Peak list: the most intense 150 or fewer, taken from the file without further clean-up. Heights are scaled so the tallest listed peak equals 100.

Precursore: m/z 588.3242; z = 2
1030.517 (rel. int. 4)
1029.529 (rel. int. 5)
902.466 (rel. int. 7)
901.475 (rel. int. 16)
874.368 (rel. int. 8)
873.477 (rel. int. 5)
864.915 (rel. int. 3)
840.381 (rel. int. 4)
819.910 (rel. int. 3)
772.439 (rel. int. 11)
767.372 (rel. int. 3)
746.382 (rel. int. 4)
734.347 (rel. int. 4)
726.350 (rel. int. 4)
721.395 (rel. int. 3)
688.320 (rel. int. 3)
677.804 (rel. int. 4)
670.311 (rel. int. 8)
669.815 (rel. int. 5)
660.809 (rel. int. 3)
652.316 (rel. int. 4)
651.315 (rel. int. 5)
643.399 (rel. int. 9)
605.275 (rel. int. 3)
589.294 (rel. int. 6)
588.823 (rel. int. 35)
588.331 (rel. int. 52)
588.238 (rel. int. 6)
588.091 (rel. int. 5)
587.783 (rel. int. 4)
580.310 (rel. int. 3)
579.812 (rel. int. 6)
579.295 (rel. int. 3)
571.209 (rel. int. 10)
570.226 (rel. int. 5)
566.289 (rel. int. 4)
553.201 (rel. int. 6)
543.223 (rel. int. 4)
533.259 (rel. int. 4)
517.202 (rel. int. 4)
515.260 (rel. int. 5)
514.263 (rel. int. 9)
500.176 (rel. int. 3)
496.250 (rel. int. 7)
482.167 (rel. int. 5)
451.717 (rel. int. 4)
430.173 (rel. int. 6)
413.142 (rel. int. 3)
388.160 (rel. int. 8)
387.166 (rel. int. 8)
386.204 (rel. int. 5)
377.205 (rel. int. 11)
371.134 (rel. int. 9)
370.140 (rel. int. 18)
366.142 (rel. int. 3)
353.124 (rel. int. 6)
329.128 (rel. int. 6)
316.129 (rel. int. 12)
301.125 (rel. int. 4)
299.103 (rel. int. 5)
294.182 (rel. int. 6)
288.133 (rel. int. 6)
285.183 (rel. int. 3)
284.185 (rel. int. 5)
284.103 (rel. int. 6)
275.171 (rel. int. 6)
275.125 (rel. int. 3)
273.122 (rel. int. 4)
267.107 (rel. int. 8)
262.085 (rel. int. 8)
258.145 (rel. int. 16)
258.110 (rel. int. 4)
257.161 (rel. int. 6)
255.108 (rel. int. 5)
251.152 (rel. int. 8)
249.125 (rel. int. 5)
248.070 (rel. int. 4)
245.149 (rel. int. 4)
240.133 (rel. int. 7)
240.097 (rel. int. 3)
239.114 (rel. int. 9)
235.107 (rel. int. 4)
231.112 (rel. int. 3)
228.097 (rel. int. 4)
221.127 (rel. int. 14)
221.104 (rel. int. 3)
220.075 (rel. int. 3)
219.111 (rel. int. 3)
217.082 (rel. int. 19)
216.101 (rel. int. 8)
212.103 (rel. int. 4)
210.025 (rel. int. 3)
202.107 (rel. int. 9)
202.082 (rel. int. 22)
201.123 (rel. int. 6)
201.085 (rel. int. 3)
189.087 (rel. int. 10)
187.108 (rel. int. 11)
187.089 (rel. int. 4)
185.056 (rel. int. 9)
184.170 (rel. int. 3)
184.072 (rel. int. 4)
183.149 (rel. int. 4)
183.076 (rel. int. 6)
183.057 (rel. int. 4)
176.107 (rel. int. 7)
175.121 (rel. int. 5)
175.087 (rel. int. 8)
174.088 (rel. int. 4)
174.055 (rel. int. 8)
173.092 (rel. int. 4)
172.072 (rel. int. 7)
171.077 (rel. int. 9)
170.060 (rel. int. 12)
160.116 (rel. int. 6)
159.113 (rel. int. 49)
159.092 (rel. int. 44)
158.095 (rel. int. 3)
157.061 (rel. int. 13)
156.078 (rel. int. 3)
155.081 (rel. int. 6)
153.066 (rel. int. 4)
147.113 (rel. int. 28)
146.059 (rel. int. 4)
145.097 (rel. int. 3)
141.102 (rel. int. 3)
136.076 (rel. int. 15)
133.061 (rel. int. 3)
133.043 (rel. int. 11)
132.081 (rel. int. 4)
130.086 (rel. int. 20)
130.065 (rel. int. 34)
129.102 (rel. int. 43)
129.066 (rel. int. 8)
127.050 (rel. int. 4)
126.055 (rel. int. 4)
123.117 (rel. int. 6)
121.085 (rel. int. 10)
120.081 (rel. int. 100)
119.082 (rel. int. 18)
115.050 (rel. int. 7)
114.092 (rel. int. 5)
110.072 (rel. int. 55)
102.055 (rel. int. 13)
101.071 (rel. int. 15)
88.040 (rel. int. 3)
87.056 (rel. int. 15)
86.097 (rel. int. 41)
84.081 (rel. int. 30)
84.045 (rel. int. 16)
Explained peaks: nothing assigned
Candidate: no confident match
Precursor neutral mass: 1174.634 Da

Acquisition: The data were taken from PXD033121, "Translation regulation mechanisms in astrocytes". Organism: Mus musculus. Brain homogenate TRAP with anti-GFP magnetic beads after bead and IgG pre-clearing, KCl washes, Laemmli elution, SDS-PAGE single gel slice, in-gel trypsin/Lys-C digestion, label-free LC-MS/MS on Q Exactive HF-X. The digesting enzyme was trypsin. The technique used to fragment the peptides was HCD.